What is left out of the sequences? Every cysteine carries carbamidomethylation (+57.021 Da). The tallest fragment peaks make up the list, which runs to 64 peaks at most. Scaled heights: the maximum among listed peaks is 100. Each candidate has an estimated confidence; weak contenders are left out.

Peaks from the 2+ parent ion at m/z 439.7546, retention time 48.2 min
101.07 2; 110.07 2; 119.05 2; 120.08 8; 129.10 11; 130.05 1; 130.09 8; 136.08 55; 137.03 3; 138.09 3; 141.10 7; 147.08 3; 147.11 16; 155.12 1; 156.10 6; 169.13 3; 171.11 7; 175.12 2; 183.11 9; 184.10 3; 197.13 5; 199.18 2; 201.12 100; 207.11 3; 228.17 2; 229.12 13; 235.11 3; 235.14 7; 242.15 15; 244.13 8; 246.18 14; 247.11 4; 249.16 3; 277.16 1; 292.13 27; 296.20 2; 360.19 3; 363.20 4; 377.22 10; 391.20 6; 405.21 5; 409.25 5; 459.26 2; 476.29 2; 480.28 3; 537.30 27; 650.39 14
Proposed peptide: DLIGAYVK
Match probability: 0.99
Molecular formula: C41H67N9O12
Theoretical neutral mass: 877.4909 Da
Matched intensity: 76%
Backbone bonds with an ion: 6 of 7
Source protein: 2',3'-cyclic-nucleotide 2'-phosphodiesterase/3'-nucleotidase (HMPREF9195_00555, A0AA87TFS9)
Residues whose order the peaks leave open: D1-L2
What each peak is: 147.11 = y1, 246.18 = y2, 409.25 = y3, 480.28 = y4, 537.30 = y5, 650.39 = y6, 229.12 = b2, 129.10 = y1-H2O, 130.09 = y1-NH3, 228.17 = y2-H2O, 201.12 = a2, 171.11 = int(IG), 207.11 = int(AY-CO), 235.11 = int(AY), 242.15 = int(IGA), 292.13 = int(GAY), 391.20 = int(GAYV), 405.21 = int(IGAY), 136.08 = Imm-Y

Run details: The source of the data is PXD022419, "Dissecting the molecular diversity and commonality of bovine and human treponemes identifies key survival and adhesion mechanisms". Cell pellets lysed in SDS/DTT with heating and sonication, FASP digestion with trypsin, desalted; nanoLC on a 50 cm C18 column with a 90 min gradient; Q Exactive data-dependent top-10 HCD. The sample: material: cell pellet. The proteins had been digested by trypsin. Analysis was carried out on Q Exactive.